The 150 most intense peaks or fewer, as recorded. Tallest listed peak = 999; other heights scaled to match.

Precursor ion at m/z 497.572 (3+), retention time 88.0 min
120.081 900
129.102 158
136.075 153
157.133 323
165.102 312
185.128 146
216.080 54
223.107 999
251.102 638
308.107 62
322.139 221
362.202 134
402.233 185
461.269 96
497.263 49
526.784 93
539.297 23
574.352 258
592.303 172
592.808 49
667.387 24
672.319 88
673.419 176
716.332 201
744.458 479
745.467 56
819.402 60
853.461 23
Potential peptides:
1) FC[Carbamidomethyl]MGAAWKHPSAK (confident, 99%)
Modified residues: carbamidomethylation on C2
Monoisotopic mass: 1489.6959 Da
Intensity explained: 29%
Backbone bonds with an ion: 7 of 12
Source protein: Biotin synthase (bioB, Q88QX2)
Species: Pseudomonas putida
Measured neutral mass: 1489.694 Da
Assignments:
| m/z | ion |
|---|---|
| 120.081 | immonium F |
| 129.102 | y(1)-18 |
| 308.107 | b(2) |
| 402.233 | y(4) |
| 526.784 | y(10)^2 |
| 539.297 | y(5) |
| 592.303 | y(11)^2 |
| 592.808 | y(11)^2 13C |
| 667.387 | y(6) |
| 672.319 | y(12)^2 |
| 853.461 | y(7) |
Likely also present: SYAVIVTGGK (2+, m/z 497.78): b(2) 251.102, b(3) 322.139, y(4) 362.202, y(5) 461.269, y(6) 574.352, y(7) 673.419, y(8) 744.458

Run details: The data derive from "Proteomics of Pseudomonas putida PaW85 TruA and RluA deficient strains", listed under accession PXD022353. This one is from Pseudomonas putida KT2440. The sample: strain: PaW85 (KT2440 isogenic); material: whole cells; genotype: truA deletion; medium: M9 glucose + casamino acids; time: mid-log phase. For digestion, trypsin was used. Mass spectrometer used: LTQ Orbitrap XL.